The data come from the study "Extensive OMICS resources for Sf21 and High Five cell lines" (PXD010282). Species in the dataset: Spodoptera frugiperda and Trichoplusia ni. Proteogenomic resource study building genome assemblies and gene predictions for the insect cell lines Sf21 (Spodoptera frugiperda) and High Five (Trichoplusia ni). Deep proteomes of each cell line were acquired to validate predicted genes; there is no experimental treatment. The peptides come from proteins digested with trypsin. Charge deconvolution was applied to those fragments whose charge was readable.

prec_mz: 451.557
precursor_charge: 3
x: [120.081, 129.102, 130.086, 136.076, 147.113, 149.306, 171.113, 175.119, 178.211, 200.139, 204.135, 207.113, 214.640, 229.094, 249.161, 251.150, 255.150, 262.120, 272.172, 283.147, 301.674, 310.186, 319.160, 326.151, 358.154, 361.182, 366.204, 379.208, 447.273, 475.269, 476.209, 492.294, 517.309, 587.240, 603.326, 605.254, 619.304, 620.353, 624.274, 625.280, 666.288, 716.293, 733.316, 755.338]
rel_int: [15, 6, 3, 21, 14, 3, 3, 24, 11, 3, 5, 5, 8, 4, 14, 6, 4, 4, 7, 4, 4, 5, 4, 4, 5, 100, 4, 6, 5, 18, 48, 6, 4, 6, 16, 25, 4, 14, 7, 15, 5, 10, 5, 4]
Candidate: QLHLQQEN[+0.9840]GER
Match confidence: almost certain, 99%
Theoretical neutral mass: 1351.6480 Da | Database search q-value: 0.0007 | Protein: Methylosome subunit pICln-like (LOC113505175, A0A7E5WTS1) | Protein's organism: Trichoplusia ni | Observed mass: 1351.649 Da | Residues whose order the peaks leave open: Q1-H3, G9-E10
Assigned peaks:
y(1)	175.119
y(3)	361.182
y(4)	476.209
y(5)	605.254
y(6)	733.316
b(3)	379.208
b(4)	492.294
b(5)	620.353
y(5)-H2O	587.240
y(6)-NH3	716.293
y(6)-H2O++	358.154
b(4)-NH3	475.269
b(5)-NH3	603.326
b(5)-H2O++	301.674
int(LH)	251.150